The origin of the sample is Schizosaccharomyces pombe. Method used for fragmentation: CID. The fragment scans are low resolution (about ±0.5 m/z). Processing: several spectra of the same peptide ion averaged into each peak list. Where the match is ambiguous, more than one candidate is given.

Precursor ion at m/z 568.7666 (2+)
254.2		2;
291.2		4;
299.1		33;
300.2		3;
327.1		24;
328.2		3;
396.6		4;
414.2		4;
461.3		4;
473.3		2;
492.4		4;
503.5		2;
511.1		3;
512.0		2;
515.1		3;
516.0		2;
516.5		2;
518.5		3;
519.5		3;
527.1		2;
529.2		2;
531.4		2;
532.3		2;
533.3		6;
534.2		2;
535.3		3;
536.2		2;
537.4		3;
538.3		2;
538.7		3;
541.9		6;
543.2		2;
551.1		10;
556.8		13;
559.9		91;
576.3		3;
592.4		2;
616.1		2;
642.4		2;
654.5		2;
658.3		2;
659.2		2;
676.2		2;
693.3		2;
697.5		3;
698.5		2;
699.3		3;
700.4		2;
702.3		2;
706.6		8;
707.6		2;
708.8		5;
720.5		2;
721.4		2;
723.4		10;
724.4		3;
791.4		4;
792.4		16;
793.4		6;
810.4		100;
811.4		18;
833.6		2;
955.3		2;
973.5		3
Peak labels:
ion	m/z
a2	299.1
b2	327.1
b3	414.2
y4	461.3
a4	533.3
b4-H2O	543.2
precursor-H2O^2	559.9
y5	576.3
b5-H2O	658.3
b5	676.2
y6	723.4
y6 iso1	724.4
y7-H2O	792.4
y7	810.4
y7 iso1	811.4
Hits:
1. YYSFDNSLK [0.99]
Molecular formula: C53H73N11O17
Calculated mass: 1135.5186 Da
Protein match: Probable 26S proteasome regulatory subunit rpn3 (rpn3, O42897)
Organism: Schizosaccharomyces pombe
Residues whose order the peaks leave open: N6-K9